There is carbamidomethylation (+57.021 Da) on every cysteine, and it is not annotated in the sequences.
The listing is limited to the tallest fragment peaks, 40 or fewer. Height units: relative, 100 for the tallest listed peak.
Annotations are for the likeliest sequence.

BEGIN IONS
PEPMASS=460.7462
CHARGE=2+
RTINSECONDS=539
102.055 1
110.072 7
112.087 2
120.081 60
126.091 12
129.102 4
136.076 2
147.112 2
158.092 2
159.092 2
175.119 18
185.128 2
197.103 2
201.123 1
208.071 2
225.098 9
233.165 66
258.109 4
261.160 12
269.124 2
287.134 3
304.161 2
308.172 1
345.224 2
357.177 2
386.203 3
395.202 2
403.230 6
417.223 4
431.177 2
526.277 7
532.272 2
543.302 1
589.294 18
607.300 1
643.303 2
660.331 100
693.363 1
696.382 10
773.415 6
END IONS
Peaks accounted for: 102.055 -> immonium E, 112.087 -> immonium R-NH3, 120.081 -> immonium F, 158.092 -> y1-NH3, 175.119 -> y1, 185.128 -> internal-IA, 233.165 -> a2, 258.109 -> internal-AGE, 261.160 -> b2, 287.134 -> y2-NH3, 304.161 -> y2, 357.177 -> internal-AGEV, 386.203 -> y3-NH3, 403.230 -> y3, 532.272 -> y4, 589.294 -> y5, 643.303 -> y6-NH3, 660.331 -> y6, 773.415 -> y7
Best candidate: FIAGEVER (secure)
Modified residues: none | Matched intensity: 80% | Cleavages seen: 7 of 7 | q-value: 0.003 | Protein match: Myo-inositol-1-phosphate synthase GAPDH-like domain-containing protein (SCO3899, Q9X8T5) | Location: 353-360 | Taxon: Streptomyces coelicolor | Neutral mass: 919.478 Da | Order not fixed by the main ion series: none

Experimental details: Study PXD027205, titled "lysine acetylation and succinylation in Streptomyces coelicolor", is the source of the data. The sample was prepared from Streptomyces coelicolor. The sample: strain: M145; material: mycelium cells; medium: TSB with 50 mM glucose; time: log phase, 2 days. Enzyme used for proteolysis: trypsin. How were the spectra acquired? On Q Exactive HF-X, using HCD.